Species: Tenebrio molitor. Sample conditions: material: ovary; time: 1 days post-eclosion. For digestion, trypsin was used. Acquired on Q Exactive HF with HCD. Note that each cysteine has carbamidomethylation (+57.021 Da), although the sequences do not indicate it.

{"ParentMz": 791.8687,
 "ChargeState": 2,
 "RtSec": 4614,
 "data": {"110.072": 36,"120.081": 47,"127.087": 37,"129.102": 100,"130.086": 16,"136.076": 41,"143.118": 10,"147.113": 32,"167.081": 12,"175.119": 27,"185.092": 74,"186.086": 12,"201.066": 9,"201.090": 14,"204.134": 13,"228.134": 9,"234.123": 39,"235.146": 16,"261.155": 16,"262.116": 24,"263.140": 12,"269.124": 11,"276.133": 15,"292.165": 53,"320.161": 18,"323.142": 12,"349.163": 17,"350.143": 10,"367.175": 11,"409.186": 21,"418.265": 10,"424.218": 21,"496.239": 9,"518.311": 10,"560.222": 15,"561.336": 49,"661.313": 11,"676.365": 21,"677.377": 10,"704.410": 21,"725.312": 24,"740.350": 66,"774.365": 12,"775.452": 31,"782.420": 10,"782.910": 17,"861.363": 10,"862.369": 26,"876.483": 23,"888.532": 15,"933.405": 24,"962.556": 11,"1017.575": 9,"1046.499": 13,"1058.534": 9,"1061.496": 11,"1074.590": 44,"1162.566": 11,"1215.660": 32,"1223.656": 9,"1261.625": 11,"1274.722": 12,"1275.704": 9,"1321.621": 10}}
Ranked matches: {"NFFQIAHGGDFSDK": "very high, 99%"}
Modifications: none
Chemical formula: C72H99N19O22
Matched intensity: 31%
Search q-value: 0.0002
From protein: Apolipophorin (GEV33_014302, A0A8J6LD42)
Residues: 1214-1227
Taxon: Tenebrio molitor
Observed mass: 1581.723 Da
Stretches of unproven order: N1-F2, G8-D10, F11-S12
Ion assignments: y1 at 147.113; y4 at 496.239; y7 at 725.312; y8 at 862.369; y9 at 933.405; y10 at 1046.499; b2 at 262.116; b3 at 409.186; b12 at 1321.621; b12++ at 661.313; y1-H2O at 129.102; y1-NH3 at 130.086; a2 at 234.123; imm. H at 110.072; imm. F at 120.081